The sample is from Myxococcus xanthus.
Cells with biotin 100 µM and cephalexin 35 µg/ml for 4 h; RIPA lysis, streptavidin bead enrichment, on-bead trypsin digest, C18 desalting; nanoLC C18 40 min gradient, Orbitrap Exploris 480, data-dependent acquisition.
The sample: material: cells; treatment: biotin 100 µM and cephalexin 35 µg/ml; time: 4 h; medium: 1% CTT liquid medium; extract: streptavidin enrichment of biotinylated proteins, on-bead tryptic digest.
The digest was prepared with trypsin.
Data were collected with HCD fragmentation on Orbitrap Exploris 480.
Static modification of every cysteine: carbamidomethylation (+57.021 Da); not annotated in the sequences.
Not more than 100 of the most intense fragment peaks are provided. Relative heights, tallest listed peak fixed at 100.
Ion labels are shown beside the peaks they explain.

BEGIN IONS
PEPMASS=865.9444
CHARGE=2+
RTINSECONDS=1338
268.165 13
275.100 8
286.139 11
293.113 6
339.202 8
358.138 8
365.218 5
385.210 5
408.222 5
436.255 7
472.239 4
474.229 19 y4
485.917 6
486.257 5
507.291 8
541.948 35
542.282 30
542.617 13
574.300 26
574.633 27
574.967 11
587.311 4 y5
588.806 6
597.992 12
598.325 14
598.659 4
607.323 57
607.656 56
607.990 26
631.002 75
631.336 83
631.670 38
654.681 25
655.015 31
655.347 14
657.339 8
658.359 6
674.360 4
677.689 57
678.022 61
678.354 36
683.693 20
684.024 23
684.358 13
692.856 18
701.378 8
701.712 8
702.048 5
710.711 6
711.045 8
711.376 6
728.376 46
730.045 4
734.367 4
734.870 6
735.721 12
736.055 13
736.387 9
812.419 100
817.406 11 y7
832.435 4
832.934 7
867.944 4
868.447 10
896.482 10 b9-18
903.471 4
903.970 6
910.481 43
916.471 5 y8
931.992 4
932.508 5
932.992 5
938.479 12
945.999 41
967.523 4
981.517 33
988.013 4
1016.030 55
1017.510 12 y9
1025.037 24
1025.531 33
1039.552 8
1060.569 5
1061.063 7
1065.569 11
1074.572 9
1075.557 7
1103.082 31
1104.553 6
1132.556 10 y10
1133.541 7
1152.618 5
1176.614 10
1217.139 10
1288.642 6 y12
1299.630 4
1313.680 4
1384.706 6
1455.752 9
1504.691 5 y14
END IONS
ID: LLSEGVDTVTEIPSDR - 90%
Theoretical neutral mass: 1729.8734 Da
Explained intensity: 5%
Neutral mass: 1729.874 Da
Order taken from the database: S3-E4, G5-V6, T10-E11, P13-R16